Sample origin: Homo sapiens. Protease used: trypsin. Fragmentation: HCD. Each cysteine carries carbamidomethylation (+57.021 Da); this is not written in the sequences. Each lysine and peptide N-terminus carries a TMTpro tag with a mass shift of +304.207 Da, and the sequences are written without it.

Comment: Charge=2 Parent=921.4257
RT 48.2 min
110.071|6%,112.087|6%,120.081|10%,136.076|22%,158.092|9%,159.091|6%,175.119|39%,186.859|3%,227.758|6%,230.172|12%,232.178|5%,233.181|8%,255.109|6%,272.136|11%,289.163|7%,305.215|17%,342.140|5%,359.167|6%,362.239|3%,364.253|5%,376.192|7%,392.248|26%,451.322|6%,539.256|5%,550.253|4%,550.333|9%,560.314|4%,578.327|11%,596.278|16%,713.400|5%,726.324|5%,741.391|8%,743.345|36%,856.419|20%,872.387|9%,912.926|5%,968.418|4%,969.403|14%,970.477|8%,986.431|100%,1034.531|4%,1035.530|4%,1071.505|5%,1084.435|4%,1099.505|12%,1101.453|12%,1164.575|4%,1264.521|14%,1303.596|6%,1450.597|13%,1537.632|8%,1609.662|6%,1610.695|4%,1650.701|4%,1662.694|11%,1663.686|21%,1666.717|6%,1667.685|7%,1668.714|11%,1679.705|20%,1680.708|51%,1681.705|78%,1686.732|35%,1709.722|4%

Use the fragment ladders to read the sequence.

The precursor is at m/z 921.4257, its charge is 2+, and its neutral mass is 1840.837 Da.

We read the y series from the C-terminus, starting from water plus a proton (19.018):
y1 175.119: +156.101 = R
y2 289.163: +114.044 = N
y3 376.192: +87.029 = S
y4 539.256: +163.064 = Y
y5 596.278: +57.022 = G
y6 743.345: +147.067 = F
y7 872.387: +129.042 = E
y8 986.431: +114.044 = N
y9 1101.453: +115.022 = D
y10 1264.521: +163.068 = Y
y11 1450.597: +186.076 = W
Interval from the last y ion to the full peptide (MH+): 391.25 = S with the terminal +304.21

In the b series, reading runs from the N-terminus and begins at a proton (1.007):
b1 392.248: +391.241 = S with the terminal +304.21
b2 578.327: +186.079 = W
b3 741.391: +163.064 = Y
b4 856.419: +115.028 = D
b5 970.477: +114.058 = N
b6 1099.505: +129.028 = E
b8 1303.596: +204.091 = a gap that fits F + G (order open)

SWYDNEFGYSNR, calculated mass 1840.834 Da, is the peptide that was matched.

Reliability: firm, 99%
Peak annotations:
- 112.087: R-NH3 immonium
- 120.081: F immonium
- 136.076: Y immonium
- 158.092: y1-NH3
- 159.091: W immonium
- 175.119: y1
- 272.136: y2-NH3
- 289.163: y2
- 305.215: whole tag
- 359.167: y3-NH3
- 364.253: a1
- 376.192: y3
- 392.248: b1
- 539.256: y4
- 550.333: a2
- 560.314: b2-H2O
- 578.327: b2
- 596.278: y5
- 713.400: a3
- 726.324: y6-NH3
- 741.391: b3
- 743.345: y6
- 856.419: b4
- 872.387: y7
- 912.926: precursor-NH3(2+)
- 968.418: y8-H2O
- 969.403: y8-NH3
- 970.477: b5
- 986.431: y8
- 1071.505: a6
- 1084.435: y9-NH3
- 1099.505: b6
- 1101.453: y9
- 1264.521: y10
- 1303.596: b8
- 1450.597: y11
- 1650.701: b11-NH3